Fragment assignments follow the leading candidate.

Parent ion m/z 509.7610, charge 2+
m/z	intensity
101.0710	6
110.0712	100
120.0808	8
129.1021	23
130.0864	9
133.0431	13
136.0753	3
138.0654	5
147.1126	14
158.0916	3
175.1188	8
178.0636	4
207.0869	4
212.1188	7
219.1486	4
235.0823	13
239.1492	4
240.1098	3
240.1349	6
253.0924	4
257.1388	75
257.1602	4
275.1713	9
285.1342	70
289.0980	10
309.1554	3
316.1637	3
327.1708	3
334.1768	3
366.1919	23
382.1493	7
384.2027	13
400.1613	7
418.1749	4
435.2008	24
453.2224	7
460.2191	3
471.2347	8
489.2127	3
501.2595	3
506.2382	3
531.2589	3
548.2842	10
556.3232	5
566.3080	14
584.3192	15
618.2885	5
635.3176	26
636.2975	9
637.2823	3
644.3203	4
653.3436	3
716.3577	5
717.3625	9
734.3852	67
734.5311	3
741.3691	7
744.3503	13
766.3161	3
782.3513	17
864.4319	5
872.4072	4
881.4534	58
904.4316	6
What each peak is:
147.1126 → y1 +K
275.1713 → y2 +Q
435.2008 → y3 +C[Carbamidomethyl]
548.2842 → y4 +L
635.3176 → y5 +S
734.3852 → y6 +V
881.4534 → y7 +F
285.1342 → b2 +HF
384.2027 → b3 +V
471.2347 → b4 +S
584.3192 → b5 +L
744.3503 → b6 +C[Carbamidomethyl]
872.4072 → b7 +Q
129.1021 → y1-H2O
130.0864 → y1-NH3
257.1602 → y2-H2O
418.1749 → y3-NH3
531.2589 → y4-NH3
618.2885 → y5-NH3
309.1554 → y5-H2O^2
717.3625 → y6-NH3
864.4319 → y7-NH3
366.1919 → b3-H2O
453.2224 → b4-H2O
566.3080 → b5-H2O
257.1388 → a2
556.3232 → a5
716.3577 → a6
289.0980 → C[Carbamidomethyl]Q internal
316.1637 → FVS-H2O internal
334.1768 → FVS internal
460.2191 → VSLC[Carbamidomethyl] internal
489.2127 → SLC[Carbamidomethyl]Q internal
101.0710 → Q immonium
110.0712 → H immonium
120.0808 → F immonium
133.0431 → C(cam) immonium
Interpretation: HFVSLC[Carbamidomethyl]QK, probability 99%
Molecular formula: C45H71N13O12S
Calculated monoisotopic mass: 1017.5066 Da
Intensity explained: 82%
Bonds covered: 7 of 7
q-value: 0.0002
Precursor neutral mass: 1017.507 Da

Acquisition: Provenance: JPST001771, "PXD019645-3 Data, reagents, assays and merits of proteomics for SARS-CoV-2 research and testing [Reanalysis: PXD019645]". Protease: trypsin. MS/MS acquired on Orbitrap Fusion Lumos.